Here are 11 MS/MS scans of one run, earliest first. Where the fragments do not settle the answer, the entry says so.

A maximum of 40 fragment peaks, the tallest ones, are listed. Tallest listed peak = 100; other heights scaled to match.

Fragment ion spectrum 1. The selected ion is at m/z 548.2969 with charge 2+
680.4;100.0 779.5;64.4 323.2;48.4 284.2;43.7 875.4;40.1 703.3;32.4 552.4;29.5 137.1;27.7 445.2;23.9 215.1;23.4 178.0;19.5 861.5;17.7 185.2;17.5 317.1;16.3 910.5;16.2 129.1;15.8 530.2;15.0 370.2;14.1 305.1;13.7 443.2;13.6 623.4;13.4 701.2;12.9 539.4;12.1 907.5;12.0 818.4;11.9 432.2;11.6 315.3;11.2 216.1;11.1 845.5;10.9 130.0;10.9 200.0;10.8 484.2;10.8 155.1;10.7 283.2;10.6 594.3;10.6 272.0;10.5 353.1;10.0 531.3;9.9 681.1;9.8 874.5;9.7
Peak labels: 137.1 y1-H2O | 155.1 y1 | 317.1 b3 | 323.2 y3 | 445.2 a5 or y10-H2O^2+ | 539.4 precursor-H2O^2+ | 552.4 y6 | 623.4 y7 | 680.4 y8 | 779.5 y9 | 907.5 y10
Call: TSQVGAASAPAK(+8)
Certainty: almost certain
Calculated monoisotopic mass: 1094.5811 Da
Mass error: -1.7 ppm
Matched intensity: 44%
From protein: Treacle protein (TCOF1, Q13428)

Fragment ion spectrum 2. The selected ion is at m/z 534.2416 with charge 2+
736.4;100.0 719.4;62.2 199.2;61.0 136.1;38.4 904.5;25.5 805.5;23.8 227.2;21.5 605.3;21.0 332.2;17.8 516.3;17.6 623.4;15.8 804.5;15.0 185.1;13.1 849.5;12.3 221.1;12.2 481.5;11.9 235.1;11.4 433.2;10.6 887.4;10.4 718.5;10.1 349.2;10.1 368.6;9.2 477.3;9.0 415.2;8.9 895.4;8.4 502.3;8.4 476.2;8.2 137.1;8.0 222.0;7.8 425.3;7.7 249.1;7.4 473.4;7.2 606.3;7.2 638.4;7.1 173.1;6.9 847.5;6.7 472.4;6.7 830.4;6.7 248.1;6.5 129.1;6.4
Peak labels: 185.1 y1 | 221.1 b2 | 332.2 b3-NH3 | 349.2 b3 | 415.2 y3-H2O or y7-H2O^2+ | 433.2 y3 | 502.3 b5-H2O | 605.3 y5 | 606.3 y5 iso1 | 719.4 y6 | 830.4 y7-NH3 | 847.5 y7 | 887.4 y8-NH3 | 904.5 y8
Call: YGQNGDFTR(+10)
Certainty: almost certain
Calculated monoisotopic mass: 1066.4707 Da
Mass error: -2.0 ppm
Matched intensity: 33%
From protein: Signal recognition particle subunit SRP72 (SRP72, O76094)

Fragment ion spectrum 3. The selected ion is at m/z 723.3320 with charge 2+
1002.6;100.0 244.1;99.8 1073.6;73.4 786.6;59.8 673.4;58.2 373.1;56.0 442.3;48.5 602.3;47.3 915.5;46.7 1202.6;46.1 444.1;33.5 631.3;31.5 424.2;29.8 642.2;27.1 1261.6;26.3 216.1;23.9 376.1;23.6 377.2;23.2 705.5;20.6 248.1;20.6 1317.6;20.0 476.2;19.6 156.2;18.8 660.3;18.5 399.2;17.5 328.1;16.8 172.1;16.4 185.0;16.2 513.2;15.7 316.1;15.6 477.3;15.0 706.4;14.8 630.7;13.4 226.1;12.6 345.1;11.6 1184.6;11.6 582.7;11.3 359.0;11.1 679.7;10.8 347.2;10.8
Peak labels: 216.1 a2 | 226.1 b2-H2O or y2-H2O | 244.1 b2 or y2 | 345.1 a3 | 373.1 b3 | 424.2 y4-H2O | 442.3 y4 | 444.1 b4 | 513.2 b5-H2O | 602.3 y5 | 642.2 b6-H2O | 660.3 b6 | 673.4 y6 | 786.6 y7 | 915.5 y8 | 1002.6 y9 | 1073.6 y10 | 1184.6 y11-H2O | 1202.6 y11 | 1317.6 y12
Call: (cam)-ADEASELAC(cam)PTPK
Certainty: more likely than not

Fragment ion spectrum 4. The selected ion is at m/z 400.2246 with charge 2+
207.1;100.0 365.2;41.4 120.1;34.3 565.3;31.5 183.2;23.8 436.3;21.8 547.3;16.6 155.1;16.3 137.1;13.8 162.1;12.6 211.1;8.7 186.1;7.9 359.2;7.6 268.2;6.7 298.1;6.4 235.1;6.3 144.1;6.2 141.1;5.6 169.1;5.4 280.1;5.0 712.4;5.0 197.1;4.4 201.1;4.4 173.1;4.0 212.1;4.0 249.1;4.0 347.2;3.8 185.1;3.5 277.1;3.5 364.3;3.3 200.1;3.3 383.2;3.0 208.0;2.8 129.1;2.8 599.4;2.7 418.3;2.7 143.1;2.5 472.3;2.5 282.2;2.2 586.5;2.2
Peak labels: 120.1 F immonium | 137.1 y1-H2O | 155.1 y1 | 207.1 a2 | 235.1 b2 | 268.2 y2 | 364.3 b3 | 365.2 y3 | 418.3 y4-H2O | 436.3 y4 | 547.3 y5-H2O | 565.3 y5 | 712.4 y6
Call: SFEAPIK(+8)
Certainty: almost certain
Calculated monoisotopic mass: 798.4367 Da
Mass error: -2.6 ppm
Matched intensity: 67%
From protein: Signal peptide peptidase (HM13, Q8TCT9)

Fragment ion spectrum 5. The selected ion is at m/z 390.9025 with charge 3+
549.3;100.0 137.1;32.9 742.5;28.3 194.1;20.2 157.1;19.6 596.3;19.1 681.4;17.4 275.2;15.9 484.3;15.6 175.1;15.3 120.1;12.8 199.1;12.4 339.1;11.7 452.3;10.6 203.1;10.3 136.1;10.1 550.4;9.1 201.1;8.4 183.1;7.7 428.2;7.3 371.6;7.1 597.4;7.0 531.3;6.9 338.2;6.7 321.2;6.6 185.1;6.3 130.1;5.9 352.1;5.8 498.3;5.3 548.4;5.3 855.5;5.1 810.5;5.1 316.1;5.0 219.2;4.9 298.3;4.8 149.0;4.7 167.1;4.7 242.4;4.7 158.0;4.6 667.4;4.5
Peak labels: 167.1 y1-H2O | 175.1 a2 | 203.1 b2 | 275.2 y5^2+ | 316.1 b3 | 321.2 y3-H2O | 339.1 y3 | 428.2 y8^2+ | 452.3 y4 | 549.3 y5 | 550.4 y5 iso1 | 742.5 y7 | 855.5 y8
Call: SDLLGK(+8)PLGPR(+10)
Certainty: almost certain
Calculated monoisotopic mass: 1169.6887 Da
Mass error: -2.6 ppm
Matched intensity: 46%
From protein: Ribonucleoprotein PTB-binding 1 (RAVER1, Q8IY67)

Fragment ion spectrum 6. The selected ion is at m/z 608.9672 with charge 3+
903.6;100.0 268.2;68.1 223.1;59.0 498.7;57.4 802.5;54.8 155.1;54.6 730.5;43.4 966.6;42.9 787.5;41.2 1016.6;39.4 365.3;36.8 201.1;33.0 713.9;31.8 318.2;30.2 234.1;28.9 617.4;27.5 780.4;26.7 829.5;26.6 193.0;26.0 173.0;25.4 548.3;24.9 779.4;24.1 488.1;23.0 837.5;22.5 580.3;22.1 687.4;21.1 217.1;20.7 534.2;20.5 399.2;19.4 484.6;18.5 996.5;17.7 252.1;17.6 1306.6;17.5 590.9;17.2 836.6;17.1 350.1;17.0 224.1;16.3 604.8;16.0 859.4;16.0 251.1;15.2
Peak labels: 155.1 y1 | 234.1 b2-H2O | 252.1 b2 | 268.2 y2 | 399.2 b3 | 498.7 b8^2+ | 548.3 b9^2+ | 604.8 b10^2+ | 617.4 y5 | 713.9 y12^2+ | 730.5 y6 | 779.4 b13^2+ | 787.5 y13^2+ | 802.5 b6 | 829.5 y7 | 859.4 b7 | 966.6 y8 | 996.5 b8
Call: DK(+8)FNEC(cam)GHVLYADIK(+8)
Certainty: almost certain
Calculated monoisotopic mass: 1823.8847 Da
Mass error: -2.7 ppm
Matched intensity: 50%
From protein: Heterogeneous nuclear ribonucleoprotein M (HNRNPM, P52272)

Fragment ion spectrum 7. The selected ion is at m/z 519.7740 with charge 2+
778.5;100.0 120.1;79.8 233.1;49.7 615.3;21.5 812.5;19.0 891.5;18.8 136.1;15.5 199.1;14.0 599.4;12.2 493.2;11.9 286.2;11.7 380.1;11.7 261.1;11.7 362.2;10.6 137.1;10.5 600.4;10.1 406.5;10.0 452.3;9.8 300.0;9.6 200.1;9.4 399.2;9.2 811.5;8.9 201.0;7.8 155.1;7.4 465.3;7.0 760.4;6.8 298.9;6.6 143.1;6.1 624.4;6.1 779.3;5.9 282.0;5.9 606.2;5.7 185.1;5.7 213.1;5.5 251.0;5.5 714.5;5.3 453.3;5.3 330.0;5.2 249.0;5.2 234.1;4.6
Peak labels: 136.1 Y immonium | 155.1 y1 | 233.1 a2 | 261.1 b2 | 286.2 y2 | 399.2 y3 | 615.3 y5 | 760.4 y6-H2O | 778.5 y6 | 779.3 y6 iso1 | 891.5 y7
Call: FLYSELMK(+8)
Certainty: almost certain
Calculated monoisotopic mass: 1037.5347 Da
Mass error: -1.2 ppm
Matched intensity: 45%
From protein: Double-stranded RNA-specific adenosine deaminase (ADAR, P55265)

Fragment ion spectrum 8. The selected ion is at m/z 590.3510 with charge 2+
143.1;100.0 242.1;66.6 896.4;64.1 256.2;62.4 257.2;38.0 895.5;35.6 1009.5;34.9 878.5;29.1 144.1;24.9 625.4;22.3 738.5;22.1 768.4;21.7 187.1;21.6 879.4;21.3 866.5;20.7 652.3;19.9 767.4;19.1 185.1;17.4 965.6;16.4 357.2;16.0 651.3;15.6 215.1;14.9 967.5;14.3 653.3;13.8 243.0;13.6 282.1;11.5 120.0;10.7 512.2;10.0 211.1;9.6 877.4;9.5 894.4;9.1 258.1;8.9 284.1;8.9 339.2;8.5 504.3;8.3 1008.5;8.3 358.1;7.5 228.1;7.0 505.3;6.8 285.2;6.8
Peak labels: 185.1 y1 | 187.1 a2 | 215.1 b2 | 282.1 y2 | 512.2 y4 | 625.4 y5 | 651.3 b6-NH3 | 738.5 y6 | 866.5 y7 | 965.6 y8
Call: TLVQILTEPR(+10)
Certainty: highly likely
Calculated monoisotopic mass: 1178.6898 Da
Mass error: -2.0 ppm
Matched intensity: 20%
From protein: ATP-dependent clpX-like chaperone, mitochondrial (CLPX, O76031)

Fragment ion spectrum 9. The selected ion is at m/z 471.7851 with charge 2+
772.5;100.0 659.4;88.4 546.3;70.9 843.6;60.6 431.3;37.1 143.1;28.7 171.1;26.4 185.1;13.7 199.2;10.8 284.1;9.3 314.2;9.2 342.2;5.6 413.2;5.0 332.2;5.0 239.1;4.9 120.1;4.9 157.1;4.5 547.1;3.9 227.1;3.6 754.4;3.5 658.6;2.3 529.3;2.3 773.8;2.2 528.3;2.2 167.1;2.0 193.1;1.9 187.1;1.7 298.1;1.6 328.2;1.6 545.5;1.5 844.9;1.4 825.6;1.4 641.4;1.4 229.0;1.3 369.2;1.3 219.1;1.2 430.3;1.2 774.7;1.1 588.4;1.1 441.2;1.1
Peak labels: 120.1 F immonium | 143.1 a2 | 167.1 y1-H2O | 171.1 b2 | 185.1 y1 | 284.1 b3 | 314.2 y2-H2O | 332.2 y2 | 431.3 y3 | 528.3 y4-H2O | 529.3 y4-NH3 | 546.3 y4 | 659.4 y5 | 754.4 y6-H2O | 772.5 y6 | 843.6 y7
Call: VALLDVFR(+10)
Certainty: almost certain
Calculated monoisotopic mass: 941.5574 Da
Mass error: -1.8 ppm
Matched intensity: 88%
From protein: DNA replication licensing factor MCM3 (MCM3, P25205)

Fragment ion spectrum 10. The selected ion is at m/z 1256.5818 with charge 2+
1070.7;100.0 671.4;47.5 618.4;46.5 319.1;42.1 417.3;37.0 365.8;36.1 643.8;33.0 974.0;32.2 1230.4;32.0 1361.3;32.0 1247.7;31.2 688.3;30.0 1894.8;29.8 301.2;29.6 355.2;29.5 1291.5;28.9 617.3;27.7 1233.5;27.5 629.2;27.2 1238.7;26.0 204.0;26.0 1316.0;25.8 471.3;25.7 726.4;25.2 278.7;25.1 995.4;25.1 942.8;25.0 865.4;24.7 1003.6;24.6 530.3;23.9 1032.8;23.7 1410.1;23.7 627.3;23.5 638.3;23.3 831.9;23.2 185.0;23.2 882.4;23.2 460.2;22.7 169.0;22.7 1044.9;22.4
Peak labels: 301.2 b3-H2O | 319.1 b3 | 417.3 y3 | 530.3 y4 | 617.3 y5 | 618.4 b5 | 671.4 y6-NH3 | 688.3 y6 | 1070.7 y10 | 1233.5 y11 | 1247.7 precursor-H2O^2+ | 1894.8 y17
Call: C(cam)SAIWSEDGC(cam)IYPATIASIDFK(+8)
Certainty: highly likely
Calculated monoisotopic mass: 2511.1541 Da
Mass error: -2.0 ppm
Matched intensity: 39%
From protein: Survival motor neuron protein (SMN1, Q16637)

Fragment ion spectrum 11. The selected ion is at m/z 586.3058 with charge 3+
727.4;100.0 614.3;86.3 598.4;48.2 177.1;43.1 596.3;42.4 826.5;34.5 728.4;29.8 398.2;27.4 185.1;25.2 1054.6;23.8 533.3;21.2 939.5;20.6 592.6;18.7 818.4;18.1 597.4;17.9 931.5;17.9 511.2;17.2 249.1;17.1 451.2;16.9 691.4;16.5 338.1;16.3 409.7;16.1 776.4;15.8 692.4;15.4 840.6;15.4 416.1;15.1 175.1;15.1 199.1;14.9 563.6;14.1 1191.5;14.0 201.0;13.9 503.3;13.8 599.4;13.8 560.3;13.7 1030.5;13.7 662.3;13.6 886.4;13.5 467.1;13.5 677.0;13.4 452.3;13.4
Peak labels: 175.1 y1 | 177.1 a1 | 338.1 y2 | 398.2 y9^3+ | 409.7 b6^2+ | 451.2 y3 | 467.1 b3 | 596.3 y9^2+ or y4-H2O | 614.3 y4 | 727.4 y5 | 728.4 y5 iso1 | 818.4 b6 | 826.5 y6 | 931.5 b7 | 939.5 y7 | 1030.5 b8 | 1054.6 y8 | 1191.5 y9
Call: (cam)-FDFVHDLVLYLYR
Certainty: more likely than not

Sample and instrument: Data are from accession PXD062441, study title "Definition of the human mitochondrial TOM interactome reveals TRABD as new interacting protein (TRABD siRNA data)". Species of origin: Homo sapiens. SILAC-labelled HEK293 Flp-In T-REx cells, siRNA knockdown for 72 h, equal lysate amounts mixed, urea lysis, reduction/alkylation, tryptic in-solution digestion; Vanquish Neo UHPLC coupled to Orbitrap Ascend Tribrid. The sample was digested using trypsin. Measured on Orbitrap Ascend (HCD). Expect fragment mass errors of up to 0.5 m/z.